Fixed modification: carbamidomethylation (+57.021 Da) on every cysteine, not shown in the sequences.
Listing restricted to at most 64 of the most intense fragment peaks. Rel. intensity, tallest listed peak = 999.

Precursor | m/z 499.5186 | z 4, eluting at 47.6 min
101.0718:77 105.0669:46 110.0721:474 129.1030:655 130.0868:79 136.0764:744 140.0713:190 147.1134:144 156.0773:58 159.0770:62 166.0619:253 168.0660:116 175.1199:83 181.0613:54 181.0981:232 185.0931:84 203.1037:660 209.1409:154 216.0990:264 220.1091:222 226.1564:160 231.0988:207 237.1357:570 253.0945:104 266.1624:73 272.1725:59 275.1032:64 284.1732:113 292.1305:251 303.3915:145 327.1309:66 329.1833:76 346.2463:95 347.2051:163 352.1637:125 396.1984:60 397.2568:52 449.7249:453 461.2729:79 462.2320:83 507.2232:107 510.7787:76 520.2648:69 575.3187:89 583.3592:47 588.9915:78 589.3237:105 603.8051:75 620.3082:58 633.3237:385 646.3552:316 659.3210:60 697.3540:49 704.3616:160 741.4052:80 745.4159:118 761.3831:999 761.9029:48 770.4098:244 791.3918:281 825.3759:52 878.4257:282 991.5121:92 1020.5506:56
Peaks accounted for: 147.1134 = y1 | 284.1732 = y2 | 397.2568 = y3 | 583.3592 = y5 | 1020.5506 = y9 | 510.7787 = y9²⁺ | 770.4098 = y13²⁺ | 588.9915 = y15³⁺ | 231.0988 = b2 | 129.1030 = y1-H2O | 130.0868 = y1-NH3 | 266.1624 = y2-H2O | 761.9029 = y13-NH3²⁺ | 791.3918 = b14-NH3²⁺ | 203.1037 = a2 | 520.2648 = internal PERH | 745.4159 = internal PKPERH | 101.0718 = imm. Q | 110.0721 = imm. H | 589.3237 = y15³⁺ isotope
Suggested sequence: TEPKPERHPPQDSVLHK (strong, 90%)
PTMs: none; Explained intensity: 32%; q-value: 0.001; From protein: MICOS complex subunit (Mic26-27, Q9VEY5); Residues: 50-66; Protein's organism: Drosophila melanogaster; Observed mass: 1994.045 Da; Order taken from the database: T1-E2, P3-K4, P5-H8, P9-D12, S13-V14
Probable second peptide in the scan: YQSQLSSAGDDKAK [z=3] - 292.1305 = b2 | 346.2463 = y3 | 461.2729 = y4 | 507.2232 = b4 | 620.3082 = b5 | 633.3237 = y6 | 704.3616 = y7 | 878.4257 = y9 | 991.5121 = y10

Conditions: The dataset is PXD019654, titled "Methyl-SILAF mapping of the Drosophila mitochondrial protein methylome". This sample is of Drosophila melanogaster origin. The proteins underwent trypsin digestion. MS2 fragmentation method: HCD.